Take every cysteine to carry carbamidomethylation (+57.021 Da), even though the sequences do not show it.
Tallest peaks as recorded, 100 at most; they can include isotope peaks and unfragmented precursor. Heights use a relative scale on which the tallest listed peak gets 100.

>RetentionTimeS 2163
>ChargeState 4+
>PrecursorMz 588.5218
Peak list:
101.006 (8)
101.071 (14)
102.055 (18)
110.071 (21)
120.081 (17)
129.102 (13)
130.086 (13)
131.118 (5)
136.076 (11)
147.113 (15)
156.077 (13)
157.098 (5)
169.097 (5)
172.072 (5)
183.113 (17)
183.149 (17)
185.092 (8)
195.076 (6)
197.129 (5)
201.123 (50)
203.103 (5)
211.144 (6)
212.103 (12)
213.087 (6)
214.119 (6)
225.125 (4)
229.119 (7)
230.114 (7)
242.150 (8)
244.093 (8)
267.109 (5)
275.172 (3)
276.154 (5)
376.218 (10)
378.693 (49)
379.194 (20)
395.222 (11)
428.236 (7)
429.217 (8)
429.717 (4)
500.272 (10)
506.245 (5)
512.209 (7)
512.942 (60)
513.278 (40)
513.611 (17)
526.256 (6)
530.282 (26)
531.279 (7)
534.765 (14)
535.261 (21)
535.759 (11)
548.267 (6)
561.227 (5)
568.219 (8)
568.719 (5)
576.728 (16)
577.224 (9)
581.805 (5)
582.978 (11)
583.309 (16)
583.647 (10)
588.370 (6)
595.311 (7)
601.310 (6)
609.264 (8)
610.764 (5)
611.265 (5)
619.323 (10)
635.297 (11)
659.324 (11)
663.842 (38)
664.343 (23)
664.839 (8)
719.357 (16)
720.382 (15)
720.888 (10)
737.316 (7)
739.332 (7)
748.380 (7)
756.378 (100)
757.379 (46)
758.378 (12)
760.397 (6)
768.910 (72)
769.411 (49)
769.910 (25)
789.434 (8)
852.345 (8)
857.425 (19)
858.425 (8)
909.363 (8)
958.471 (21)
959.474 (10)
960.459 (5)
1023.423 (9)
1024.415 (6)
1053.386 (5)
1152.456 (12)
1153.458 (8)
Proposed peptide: VNEHEQDGNELQTTPEFRAH
ID confidence: 99%
Calculated monoisotopic mass: 2350.0574 Da; Precursor mass error: +0.3 ppm; Protein match: Protein CUSTOS (CUSTOS, Q96C57); Residues: 66-85; Protein's organism: Homo sapiens; Stretches of unproven order: V1-N2, E3-E5, L11-Q12, F17-A19
Fragment assignments: y1 (156.08), y4 (530.28), y5 (659.32), y6 (756.38), y6²⁺ (378.69), y7 (857.43), y7²⁺ (429.22), y8 (958.47), b2 (214.12), b5 (609.26), b6 (737.32), b7 (852.35), b8 (909.36), b9²⁺ (512.21), b10 (1152.46), b10²⁺ (576.73), y9-H2O²⁺ (534.77), y9-NH3²⁺ (535.26), b10-NH3²⁺ (568.22), int PEFRA (601.31), imm Q (101.07), imm E (102.06), imm H (110.07), imm F (120.08), y6²⁺ 13C (379.19), y7²⁺ 13C (429.72), y9-NH3²⁺ 13C (535.76), b10-NH3²⁺ 13C (568.72), b10²⁺ 13C (577.22), y6 13C (757.38), y6 13C2 (758.38), y7 13C (858.43), y8 13C (959.47), b10 13C (1153.46)
Likely interfering peptide: EVPIHRVADISGDTQK (3+, m/z 588.98): y1 (147.11), b2 (229.12), y2 (275.17), y3 (376.22), y5 (548.27), y6 (635.30), y7 (748.38)

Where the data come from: Biological source: Homo sapiens. Sample details: method: Q Exactive, LC-MS/MS. Fragmented using HCD.